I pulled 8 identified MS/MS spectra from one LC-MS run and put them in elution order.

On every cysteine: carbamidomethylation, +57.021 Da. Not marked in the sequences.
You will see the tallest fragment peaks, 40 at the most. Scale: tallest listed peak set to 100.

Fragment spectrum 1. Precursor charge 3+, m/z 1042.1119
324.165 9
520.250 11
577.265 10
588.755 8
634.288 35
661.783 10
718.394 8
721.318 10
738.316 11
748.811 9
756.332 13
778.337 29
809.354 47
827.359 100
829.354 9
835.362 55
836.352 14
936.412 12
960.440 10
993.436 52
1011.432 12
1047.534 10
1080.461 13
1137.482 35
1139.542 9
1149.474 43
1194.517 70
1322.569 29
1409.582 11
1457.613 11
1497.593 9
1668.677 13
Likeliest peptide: SHVGNSSSAPSGSSNTGGGSSGAGGSGTGGSGGGGSGSR
Confidence: 99%
Close rivals: n/a
Molecular formula: C115H186N46O57
Monoisotopic mass: 3123.3070 Da
Explained intensity: 90%
Observed mass: 3123.314 Da
Fragment ions:
b3: 324.17
y6: 520.25
y7: 577.27
y16-18^2: 588.76
y8: 634.29
y18^2: 661.78
y9: 721.32
b8-18: 738.32
y20^2: 748.81
b8: 756.33
y10: 778.34
b9-18: 809.35
b9: 827.36
y11: 835.36
y12: 936.41
y13: 993.44
b11: 1011.43
y14: 1080.46
y15: 1137.48
y30^2: 1149.47
y16: 1194.52
y18: 1322.57
y19: 1409.58
b16: 1457.61
b17-17: 1497.59

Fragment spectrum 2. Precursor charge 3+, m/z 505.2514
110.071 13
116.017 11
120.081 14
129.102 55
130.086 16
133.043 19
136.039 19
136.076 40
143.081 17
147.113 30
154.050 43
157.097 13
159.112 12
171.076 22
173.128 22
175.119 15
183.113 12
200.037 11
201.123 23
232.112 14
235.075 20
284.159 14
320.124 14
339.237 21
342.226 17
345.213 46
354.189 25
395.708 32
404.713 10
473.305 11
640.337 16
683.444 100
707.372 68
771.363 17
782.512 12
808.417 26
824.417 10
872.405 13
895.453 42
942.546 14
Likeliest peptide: SM[Oxidation]SSYCVPLKPTK
Confidence: 99%
Close rivals: n/a
Molecular formula: C65H108N16O21S2
Monoisotopic mass: 1512.7316 Da
Explained intensity: 46%
Observed mass: 1512.732 Da
Fragment ions:
y1-18: 129.10
y1-17: 130.09
immonium C(cam): 133.04
immonium Y: 136.08
y1: 147.11
b2-64: 171.08
b2: 235.08
int(PLK): 339.24
y6^2: 342.23
y3: 345.21
y4: 473.31
y11^2: 640.34
y6: 683.44
y7: 782.51
y8: 942.55

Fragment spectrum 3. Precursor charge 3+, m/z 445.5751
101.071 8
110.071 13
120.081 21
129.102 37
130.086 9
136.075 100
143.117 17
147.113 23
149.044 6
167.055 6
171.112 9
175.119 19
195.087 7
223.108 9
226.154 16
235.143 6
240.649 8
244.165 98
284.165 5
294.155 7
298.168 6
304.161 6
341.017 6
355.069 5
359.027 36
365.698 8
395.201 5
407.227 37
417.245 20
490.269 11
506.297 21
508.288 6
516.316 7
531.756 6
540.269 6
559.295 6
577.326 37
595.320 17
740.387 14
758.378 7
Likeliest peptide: VGHTLSYAVYPK
Confidence: 99%
Close rivals: n/a
Molecular formula: C63H95N15O17
Monoisotopic mass: 1333.7030 Da
Explained intensity: 72%
Observed mass: 1333.703 Da
Fragment ions:
immonium H: 110.07
a2: 129.10
y1-17: 130.09
immonium Y: 136.08
int(AV-28): 143.12
y1: 147.11
int(AV): 171.11
int(GH): 195.09
y2-18: 226.15
y2: 244.17
b3: 294.16
b6^2: 298.17
b4: 395.20
y3: 407.23
b5-18: 490.27
y4: 506.30
b5: 508.29
y5: 577.33
b6: 595.32
y6: 740.39
b7: 758.38

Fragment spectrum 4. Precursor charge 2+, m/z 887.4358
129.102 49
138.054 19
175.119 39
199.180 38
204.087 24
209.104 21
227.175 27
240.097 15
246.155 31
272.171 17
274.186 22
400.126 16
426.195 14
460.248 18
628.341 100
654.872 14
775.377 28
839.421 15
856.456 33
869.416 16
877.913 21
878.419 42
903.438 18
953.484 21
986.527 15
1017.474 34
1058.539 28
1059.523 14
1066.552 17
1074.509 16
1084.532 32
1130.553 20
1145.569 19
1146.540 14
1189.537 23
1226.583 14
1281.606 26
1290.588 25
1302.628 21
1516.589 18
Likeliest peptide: IIEQCLNQM[Oxidation]PAGEVR
Confidence: 99%
Close rivals: n/a
Molecular formula: C73H124N22O25S2
Monoisotopic mass: 1772.8549 Da
Explained intensity: 45%
Observed mass: 1772.857 Da
Fragment ions:
y1: 175.12
a2: 199.18
b2: 227.18
y2: 274.19
y4: 460.25
y6: 628.34
y7: 775.38
p-18^2: 878.42
y8: 903.44
y9-64: 953.48
y9: 1017.47
y10: 1130.55
b9: 1146.54
y11: 1290.59

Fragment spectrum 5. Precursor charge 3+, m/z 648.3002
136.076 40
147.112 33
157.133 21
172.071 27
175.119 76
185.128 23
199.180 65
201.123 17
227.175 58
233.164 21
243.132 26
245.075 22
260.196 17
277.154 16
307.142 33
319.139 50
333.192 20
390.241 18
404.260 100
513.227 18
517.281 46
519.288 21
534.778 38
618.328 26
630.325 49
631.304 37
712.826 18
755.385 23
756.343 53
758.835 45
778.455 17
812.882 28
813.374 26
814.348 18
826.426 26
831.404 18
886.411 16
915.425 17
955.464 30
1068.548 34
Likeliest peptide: NGFISHEEFSGPKHDEL
Confidence: 90%
Close rivals: n/a
Molecular formula: C86H123N23O29
Monoisotopic mass: 1941.8857 Da
Explained intensity: 18%
Observed mass: 1941.879 Da
Fragment ions:
b2: 172.07
y2-18: 243.13
b3: 319.14
y4: 513.23
y12^2: 712.83
y13^2: 756.34
y14^2: 812.88
y15^2: 886.41

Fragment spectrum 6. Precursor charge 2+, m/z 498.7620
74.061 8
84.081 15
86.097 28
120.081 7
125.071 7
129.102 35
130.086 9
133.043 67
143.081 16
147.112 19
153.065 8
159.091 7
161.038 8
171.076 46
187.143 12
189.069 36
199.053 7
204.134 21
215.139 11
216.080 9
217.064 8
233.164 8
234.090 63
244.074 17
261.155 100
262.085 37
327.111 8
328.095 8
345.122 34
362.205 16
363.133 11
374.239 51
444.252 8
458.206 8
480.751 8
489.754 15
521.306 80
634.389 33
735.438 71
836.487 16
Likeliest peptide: CTTIFIGGK
Confidence: 99%
Close rivals: n/a
Molecular formula: C44H73N11O13S
Monoisotopic mass: 995.5110 Da
Explained intensity: 80%
Observed mass: 995.509 Da
Fragment ions:
immonium T: 74.06
immonium K-17: 84.08
immonium L/I: 86.10
immonium F: 120.08
y1-18: 129.10
y1-17: 130.09
a1: 133.04
y1: 147.11
int(TI-28): 187.14
y2: 204.13
int(TI): 215.14
a2: 234.09
b2-18: 244.07
y3: 261.16
b2: 262.09
b3-18: 345.12
int(TIF): 362.21
b3: 363.13
y4: 374.24
b4-18: 458.21
p-18^2: 489.75
y5: 521.31
y6: 634.39
y7: 735.44
y8: 836.49

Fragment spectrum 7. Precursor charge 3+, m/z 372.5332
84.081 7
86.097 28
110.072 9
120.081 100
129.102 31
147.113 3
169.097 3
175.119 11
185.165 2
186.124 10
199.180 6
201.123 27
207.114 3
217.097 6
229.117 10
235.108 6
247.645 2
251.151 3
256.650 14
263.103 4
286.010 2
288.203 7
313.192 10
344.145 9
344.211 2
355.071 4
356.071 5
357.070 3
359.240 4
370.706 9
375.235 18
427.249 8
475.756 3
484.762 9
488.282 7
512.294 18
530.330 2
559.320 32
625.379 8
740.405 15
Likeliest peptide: FDLDLHSIR
Confidence: 99%
Close rivals: n/a
Molecular formula: C50H78N14O15
Monoisotopic mass: 1114.5771 Da
Explained intensity: 71%
Observed mass: 1114.578 Da
Fragment ions:
immonium L/I: 86.10
immonium H: 110.07
immonium F: 120.08
y1: 175.12
int(SI): 201.12
int(DL): 229.12
a2: 235.11
y4-18^2: 247.65
int(LH): 251.15
y4^2: 256.65
b2: 263.10
y2: 288.20
y5^2: 313.19
int(DLD): 344.15
y6^2: 370.71
y3: 375.24
y7^2: 427.25
y8-18^2: 475.76
y8^2: 484.76
y4: 512.29
y5: 625.38
y6: 740.41

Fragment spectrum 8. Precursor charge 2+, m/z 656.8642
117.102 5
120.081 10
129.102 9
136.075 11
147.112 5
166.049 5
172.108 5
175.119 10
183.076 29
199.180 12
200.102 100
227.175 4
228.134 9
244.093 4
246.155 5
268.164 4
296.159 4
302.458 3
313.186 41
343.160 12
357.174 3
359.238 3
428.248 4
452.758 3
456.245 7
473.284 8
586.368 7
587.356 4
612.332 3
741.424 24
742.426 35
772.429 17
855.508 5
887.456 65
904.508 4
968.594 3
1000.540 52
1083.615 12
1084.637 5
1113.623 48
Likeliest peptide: AQLIDDALNLAR
Confidence: 99%
Close rivals: n/a
Molecular formula: C56H97N17O19
Monoisotopic mass: 1311.7147 Da
Explained intensity: 70%
Observed mass: 1311.714 Da
Fragment ions:
a2: 172.11
y1: 175.12
b2-17: 183.08
int(LI-28): 199.18
b2: 200.10
int(LI): 227.18
int(LN): 228.13
y2: 246.16
b3-17: 296.16
b3: 313.19
y3: 359.24
y4: 473.28
y5: 586.37
y7: 772.43
y8: 887.46
y9: 1000.54
y10: 1113.62

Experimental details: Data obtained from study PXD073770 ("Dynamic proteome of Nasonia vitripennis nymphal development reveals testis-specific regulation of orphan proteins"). Species of origin: Nasonia vitripennis. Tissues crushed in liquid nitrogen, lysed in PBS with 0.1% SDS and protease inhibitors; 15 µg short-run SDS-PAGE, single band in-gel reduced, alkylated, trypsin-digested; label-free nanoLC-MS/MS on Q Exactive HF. Peptides were produced with trypsin as the protease. MS used: Q Exactive HF.